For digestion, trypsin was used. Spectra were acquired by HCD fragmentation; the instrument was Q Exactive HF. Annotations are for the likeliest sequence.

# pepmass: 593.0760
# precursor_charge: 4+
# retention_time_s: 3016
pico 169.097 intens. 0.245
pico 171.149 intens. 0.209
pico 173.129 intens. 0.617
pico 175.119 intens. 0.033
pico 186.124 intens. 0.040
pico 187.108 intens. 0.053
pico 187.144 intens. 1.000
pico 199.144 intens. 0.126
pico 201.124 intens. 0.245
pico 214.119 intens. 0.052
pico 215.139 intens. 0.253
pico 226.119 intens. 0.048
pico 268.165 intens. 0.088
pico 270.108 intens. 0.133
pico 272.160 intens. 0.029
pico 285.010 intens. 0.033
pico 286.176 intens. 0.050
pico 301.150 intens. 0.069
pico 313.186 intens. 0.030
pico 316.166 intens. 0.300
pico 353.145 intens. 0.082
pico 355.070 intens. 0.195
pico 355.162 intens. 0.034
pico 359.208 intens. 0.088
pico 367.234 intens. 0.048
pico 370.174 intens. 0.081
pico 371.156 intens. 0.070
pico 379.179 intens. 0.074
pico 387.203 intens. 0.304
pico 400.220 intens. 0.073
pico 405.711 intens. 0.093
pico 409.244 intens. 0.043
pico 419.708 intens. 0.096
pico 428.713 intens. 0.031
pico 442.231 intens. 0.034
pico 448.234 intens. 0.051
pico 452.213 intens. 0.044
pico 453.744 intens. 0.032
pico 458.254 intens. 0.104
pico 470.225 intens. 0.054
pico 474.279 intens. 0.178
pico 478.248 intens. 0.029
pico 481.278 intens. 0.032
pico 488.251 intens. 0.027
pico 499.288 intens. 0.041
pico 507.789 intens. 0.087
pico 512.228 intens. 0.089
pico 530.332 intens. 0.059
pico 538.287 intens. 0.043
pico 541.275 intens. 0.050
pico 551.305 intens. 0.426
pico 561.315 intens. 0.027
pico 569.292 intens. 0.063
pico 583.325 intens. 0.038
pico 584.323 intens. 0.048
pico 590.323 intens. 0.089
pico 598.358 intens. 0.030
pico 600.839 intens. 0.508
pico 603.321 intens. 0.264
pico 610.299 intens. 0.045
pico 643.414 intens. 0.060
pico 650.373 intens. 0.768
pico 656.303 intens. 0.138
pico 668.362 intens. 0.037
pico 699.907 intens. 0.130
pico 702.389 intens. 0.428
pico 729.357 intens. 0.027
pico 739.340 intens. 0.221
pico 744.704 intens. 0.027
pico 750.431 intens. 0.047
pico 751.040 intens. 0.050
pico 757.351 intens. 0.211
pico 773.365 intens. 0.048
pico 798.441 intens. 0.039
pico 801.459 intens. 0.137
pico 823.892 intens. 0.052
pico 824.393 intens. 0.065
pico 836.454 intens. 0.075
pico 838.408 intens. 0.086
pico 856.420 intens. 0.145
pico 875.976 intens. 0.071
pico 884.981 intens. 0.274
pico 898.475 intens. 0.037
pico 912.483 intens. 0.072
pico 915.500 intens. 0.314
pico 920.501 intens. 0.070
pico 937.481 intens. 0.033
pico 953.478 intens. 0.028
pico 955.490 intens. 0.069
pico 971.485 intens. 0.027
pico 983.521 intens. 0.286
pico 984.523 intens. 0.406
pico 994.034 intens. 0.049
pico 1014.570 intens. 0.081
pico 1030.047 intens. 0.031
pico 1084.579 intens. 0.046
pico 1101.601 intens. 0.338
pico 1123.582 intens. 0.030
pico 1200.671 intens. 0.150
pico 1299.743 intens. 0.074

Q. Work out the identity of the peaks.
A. 187.144 a2 | 650.373 y12^2 | 173.129 int. TV-CO | 600.839 y11^2 | 702.389 y6 | 551.305 y10^2 | 1101.601 y10 | 915.500 y8 | 387.203 int. PAFA | 316.166 int. PAF | 884.981 y17^2 | 603.321 y5 | 215.139 b2 | 201.124 int. TV | 169.097 int. PA | 171.149 int. VV-CO | 474.279 y4 | 1200.671 y11 | 801.459 y7 | 270.108 int. PGD | 699.907 y13^2 | 199.144 int. VV | 458.254 y8^2 | 590.323 y17^3 | 268.165 int. VVS-H2O | 507.789 y9^2 | 1014.570 y9 | 836.454 y16^2 | 1299.743 y12 | 400.220 int. VSVN | 875.976 y17-H2O^2 | 371.156 int. PGDT | 920.501 y18^2 | 301.150 int. SVN | 569.292 int. PGDTVV | 470.225 int. PGDTV | 187.108 int. VS | 214.119 int. VN | 541.275 int. PAFAPG | 286.176 int. VVS | 994.034 y19^2 | 226.119 int. APG | 750.431 y14^2 | 1084.579 y10-NH3 | 186.124 int. VN-CO | 583.325 b6-H2O | 898.475 y8-NH3 | 442.231 int. NVVE | 313.186 int. VNV | 953.478 b10-H2O | 971.485 b10

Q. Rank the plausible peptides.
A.
1. TIPAFAPGDTVVVSVNVVEGNRK (confident, 98%)

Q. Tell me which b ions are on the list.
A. b2 and b10.

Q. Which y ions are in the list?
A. y4, y5, y6, y7, y8, y9, y10, y11, y12, y13, y14, y16, y17, y18 and y19.

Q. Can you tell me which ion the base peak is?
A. m/z 187.144 represents a2, namely the first 2 residues (TI), charge 1+, minus CO.

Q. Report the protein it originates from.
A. Large ribosomal subunit protein bL19 (rplS, Q0KD78), residues 20 to 42.